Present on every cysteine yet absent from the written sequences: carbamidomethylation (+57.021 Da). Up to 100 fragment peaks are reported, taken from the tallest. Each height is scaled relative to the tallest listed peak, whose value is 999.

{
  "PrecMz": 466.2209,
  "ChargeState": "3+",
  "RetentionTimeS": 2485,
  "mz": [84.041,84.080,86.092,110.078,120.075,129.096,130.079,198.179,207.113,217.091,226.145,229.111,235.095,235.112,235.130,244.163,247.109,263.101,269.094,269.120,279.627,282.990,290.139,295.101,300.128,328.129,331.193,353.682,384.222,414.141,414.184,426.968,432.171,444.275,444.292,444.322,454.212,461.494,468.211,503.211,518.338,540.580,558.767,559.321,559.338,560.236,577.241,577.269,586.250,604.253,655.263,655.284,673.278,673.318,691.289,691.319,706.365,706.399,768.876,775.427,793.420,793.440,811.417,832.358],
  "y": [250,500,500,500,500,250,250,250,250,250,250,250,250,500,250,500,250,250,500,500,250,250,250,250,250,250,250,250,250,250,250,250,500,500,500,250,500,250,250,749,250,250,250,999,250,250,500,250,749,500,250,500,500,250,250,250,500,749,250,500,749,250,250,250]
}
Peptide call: HMYATSFDLSPK, probability 0.90
Modified residues: none
Molecular formula: C63H93N15O19S
Calculated monoisotopic mass: 1395.6493 Da
Precursor error: -6.0 ppm
Measured neutral mass: 1395.641 Da
Interpreted peaks:
- immonium K-NH3, 84.080
- y2, 244.163
- y3, 331.193
- b3, 432.171
- y4, 444.275
- b4, 503.211
- b10²⁺, 577.241
- b5-H2O, 586.250
- b5, 604.253
- b6-H2O, 673.278
- b6, 691.289
- y6, 706.365
- y7, 793.420

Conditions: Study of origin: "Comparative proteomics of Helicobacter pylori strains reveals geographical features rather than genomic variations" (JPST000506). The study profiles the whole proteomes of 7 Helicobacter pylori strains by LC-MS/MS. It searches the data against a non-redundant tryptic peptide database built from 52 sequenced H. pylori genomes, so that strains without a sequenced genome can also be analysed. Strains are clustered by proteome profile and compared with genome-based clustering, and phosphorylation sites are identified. Conditions of this sample: organism: Helicobacter pylori. The protease used was trypsin.